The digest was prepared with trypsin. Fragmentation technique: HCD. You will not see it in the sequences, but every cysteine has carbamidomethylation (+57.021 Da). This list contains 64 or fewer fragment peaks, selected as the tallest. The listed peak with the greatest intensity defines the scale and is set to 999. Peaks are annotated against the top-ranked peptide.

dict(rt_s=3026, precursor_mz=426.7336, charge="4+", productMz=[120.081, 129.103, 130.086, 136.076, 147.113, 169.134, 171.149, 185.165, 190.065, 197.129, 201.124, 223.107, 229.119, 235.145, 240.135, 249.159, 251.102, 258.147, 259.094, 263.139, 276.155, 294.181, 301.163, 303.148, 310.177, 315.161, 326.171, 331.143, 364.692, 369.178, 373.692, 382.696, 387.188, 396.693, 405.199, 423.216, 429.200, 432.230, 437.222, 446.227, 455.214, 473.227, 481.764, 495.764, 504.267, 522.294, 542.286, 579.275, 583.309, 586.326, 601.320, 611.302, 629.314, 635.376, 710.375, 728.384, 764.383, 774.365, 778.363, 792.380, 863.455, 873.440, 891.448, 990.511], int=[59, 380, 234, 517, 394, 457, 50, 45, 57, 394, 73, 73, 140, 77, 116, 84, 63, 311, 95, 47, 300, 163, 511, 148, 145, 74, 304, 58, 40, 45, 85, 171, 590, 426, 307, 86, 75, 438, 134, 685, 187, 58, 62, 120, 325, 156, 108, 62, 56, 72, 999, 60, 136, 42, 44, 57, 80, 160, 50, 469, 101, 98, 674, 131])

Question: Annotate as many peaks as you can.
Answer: 147.113: y1; 276.155: y2; 405.199: y3; 504.267: y4; 601.320: y5; 301.163: y5++; 429.200: b4; 542.286: b5; 629.314: b6; 315.161: b6++; 792.380: b7; 396.693: b7++; 891.448: b8; 446.227: b8++; 990.511: b9; 495.764: b9++; 129.103: y1-H2O; 130.086: y1-NH3; 258.147: y2-H2O; 387.188: y3-H2O; 583.309: y5-H2O; 611.302: b6-H2O; 774.365: b7-H2O; 873.440: b8-H2O; 437.222: b8-H2O++; 764.383: a7; 863.455: a8; 169.134: int. PV-CO; 197.129: int. PV; 201.124: int. LS; 223.107: int. SY-CO; 229.119: int. VE; 235.145: int. YV-CO; 251.102: int. SY; 259.094: int. EE; 263.139: int. YV; 326.171: int. PVE; 455.214: int. PVEE; 136.076: Imm-Y

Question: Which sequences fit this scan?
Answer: GPHHLSYVVLPVEEK, very high

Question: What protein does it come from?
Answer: Haptoglobin (J7FHC4, Leucoraja erinaceus), residues 315 to 329.

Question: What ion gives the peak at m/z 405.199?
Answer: The peak at m/z 405.199 is the ion y3, which here means the last 3 residues (EEK), charge 1+.

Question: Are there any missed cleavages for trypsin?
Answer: None present.

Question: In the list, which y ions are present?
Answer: y1, y2, y3, y4 and y5.